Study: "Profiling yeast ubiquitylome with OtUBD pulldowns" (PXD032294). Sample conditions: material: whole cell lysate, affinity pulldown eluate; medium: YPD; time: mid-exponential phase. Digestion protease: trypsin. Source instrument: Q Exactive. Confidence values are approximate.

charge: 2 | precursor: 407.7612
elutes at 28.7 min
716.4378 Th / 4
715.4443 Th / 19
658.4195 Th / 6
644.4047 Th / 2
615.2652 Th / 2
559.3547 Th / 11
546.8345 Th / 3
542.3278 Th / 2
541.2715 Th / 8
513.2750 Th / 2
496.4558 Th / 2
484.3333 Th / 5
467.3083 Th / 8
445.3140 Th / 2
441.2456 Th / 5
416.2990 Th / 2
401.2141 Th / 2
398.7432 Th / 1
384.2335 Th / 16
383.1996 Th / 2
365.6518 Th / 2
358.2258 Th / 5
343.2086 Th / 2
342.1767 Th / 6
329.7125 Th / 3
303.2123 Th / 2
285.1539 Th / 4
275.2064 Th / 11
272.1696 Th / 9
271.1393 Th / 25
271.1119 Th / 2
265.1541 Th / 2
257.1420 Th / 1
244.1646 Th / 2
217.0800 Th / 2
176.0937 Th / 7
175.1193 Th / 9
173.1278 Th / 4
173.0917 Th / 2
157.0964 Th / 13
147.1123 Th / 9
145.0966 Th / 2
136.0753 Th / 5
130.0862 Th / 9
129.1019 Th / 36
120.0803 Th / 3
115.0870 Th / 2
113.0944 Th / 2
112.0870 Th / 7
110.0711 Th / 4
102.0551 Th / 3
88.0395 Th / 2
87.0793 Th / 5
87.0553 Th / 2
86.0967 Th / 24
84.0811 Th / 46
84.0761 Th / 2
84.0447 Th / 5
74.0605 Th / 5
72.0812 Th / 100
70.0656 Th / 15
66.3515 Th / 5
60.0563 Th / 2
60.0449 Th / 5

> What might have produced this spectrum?
VGVNAVKK 99%

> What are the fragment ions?
72.08 [imm. V] | 84.08 [imm. K-NH3] | 129.10 [a2] | 271.14 [int(GVN)] | 715.44 [y7] | 157.10 [b2] | 275.21 [y2] | 559.35 [y5] | 147.11 [y1] | 130.09 [y1-NH3] | 658.42 [y6] | 342.18 [int(GVNA)] | 441.25 [b5] | 358.23 [y7++] | 285.15 [int(VNA)] | 329.71 [y6++] | 445.31 [y4] | 87.06 [imm. N] | 542.33 [y5-NH3]

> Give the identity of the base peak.
m/z 72.0812 is imm. V: the immonium ion of valine.